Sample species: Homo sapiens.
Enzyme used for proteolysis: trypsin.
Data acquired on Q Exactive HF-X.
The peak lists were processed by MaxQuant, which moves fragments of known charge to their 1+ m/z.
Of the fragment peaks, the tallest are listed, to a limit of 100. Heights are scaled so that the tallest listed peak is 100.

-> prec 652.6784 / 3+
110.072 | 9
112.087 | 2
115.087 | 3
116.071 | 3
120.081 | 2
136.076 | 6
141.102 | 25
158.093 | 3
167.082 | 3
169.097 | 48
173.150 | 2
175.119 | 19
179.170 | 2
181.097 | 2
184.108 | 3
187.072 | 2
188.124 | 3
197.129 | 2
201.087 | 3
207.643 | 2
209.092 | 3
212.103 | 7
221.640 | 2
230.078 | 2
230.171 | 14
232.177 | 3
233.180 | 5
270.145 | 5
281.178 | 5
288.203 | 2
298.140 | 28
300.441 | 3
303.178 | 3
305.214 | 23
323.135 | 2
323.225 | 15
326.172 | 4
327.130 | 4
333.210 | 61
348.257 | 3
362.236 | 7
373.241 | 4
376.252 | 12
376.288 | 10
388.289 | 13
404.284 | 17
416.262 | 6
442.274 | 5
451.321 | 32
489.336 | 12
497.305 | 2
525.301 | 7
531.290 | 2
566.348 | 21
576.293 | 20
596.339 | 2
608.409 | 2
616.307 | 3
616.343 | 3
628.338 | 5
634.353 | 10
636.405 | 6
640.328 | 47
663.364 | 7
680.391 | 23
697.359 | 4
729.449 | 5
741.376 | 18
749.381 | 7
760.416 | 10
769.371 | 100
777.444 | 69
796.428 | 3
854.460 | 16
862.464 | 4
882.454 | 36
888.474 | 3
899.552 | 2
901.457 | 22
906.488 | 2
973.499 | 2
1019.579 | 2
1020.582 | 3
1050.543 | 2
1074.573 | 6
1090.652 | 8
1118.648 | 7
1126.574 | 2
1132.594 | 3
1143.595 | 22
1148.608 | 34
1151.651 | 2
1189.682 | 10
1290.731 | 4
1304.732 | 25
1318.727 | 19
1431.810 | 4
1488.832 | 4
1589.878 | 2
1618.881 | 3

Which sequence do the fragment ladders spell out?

The 3+ precursor ion, m/z 652.6784, has neutral mass 1955.013 Da.

y-ion ladder, read starting at the C-terminus, from H2O plus a proton (19.018):
y1 451.321: +432.303 = K(+304.21)
y2 566.348: +115.027 = D
y3 680.391: +114.043 = N
y4 777.444: +97.053 = P
y5 906.488: +129.044 = E
y7 1074.573: +168.085 = a gap that may be A + P (this step gives no order)
Whole peptide (MH+) minus the last y ion: 881.45 = a gap, not read here

b-ion ladder, read starting at the N-terminus, from a single proton (1.007):
b1 362.236: +361.229 = G with the terminal +304.21
b2 525.301: +163.065 = Y
b3 640.328: +115.027 = D
b4 769.371: +129.043 = E
b5 882.454: +113.083 = L/I
b7 1050.543: +168.089 = a gap that may be A + P (this step gives no order)

What the steps support is (+304.21)-GYDEL[168.089]EPNDK(+304.21); they leave the rest open. Mass does not tell L from I, so L stands for either.

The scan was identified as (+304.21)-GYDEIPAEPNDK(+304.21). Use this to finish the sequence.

168.089 Da is PA, whose residues add up to 168.090.
Total: 1955.013 Da calculated, 1955.013 Da from the precursor.

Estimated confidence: 99%
What each peak is:
769.371: b4
777.444: y4
640.328: b3
882.454: b5
451.321: y1
298.140: int. PAE
305.214: intact tag
680.391: y3
566.348: y2
741.376: a4
854.460: a5
760.416: y4-NH3
525.301: b2
663.364: y3-NH3
362.236: b1
136.076: imm. Y
1074.573: y7
327.130: int. PND
888.474: y5-H2O
1050.543: b7
497.305: a2
906.488: y5